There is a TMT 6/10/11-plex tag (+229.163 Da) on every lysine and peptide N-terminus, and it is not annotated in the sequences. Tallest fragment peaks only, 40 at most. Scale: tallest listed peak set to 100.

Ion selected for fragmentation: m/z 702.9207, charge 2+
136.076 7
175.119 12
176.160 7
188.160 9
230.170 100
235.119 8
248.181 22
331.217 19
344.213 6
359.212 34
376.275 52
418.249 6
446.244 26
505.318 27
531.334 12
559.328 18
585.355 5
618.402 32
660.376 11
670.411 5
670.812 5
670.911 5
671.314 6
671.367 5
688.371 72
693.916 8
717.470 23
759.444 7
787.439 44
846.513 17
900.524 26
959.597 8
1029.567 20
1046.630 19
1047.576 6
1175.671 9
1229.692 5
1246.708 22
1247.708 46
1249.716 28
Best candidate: ESLEVLEK, probability 99%
PTMs: only the fixed ones | Elemental formula: C57[13C]8H111N11[15N]2O20 | Calculated monoisotopic mass: 1403.8277 Da | Precursor error: -0.6 ppm | Measured neutral mass: 1403.827 Da
What each peak is: 230.17 whole tag; 331.22 a(1); 359.21 b(1); 376.28 y(1); 418.25 a(2); 446.24 b(2); 505.32 y(2); 531.33 a(3); 559.33 b(3); 618.40 y(3); 660.38 a(4); 688.37 b(4); 693.92 prec-H2O++; 717.47 y(4); 759.44 a(5); 787.44 b(5); 846.51 y(5); 900.52 b(6); 959.60 y(6); 1029.57 b(7); 1046.63 y(7)

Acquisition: Taxonomy: Drosophila melanogaster. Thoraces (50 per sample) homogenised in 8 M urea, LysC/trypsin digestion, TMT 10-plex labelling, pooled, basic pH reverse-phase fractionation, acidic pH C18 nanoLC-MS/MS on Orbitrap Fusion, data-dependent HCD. Sample conditions: run type: fraction series; strain: w1118; material: thorax (skeletal muscle), male; mixed conditions: age 1 week and 8 weeks; fraction: 8. Digestion of the proteins employed trypsin. MS2 spectra: HCD, acquired on Orbitrap Fusion.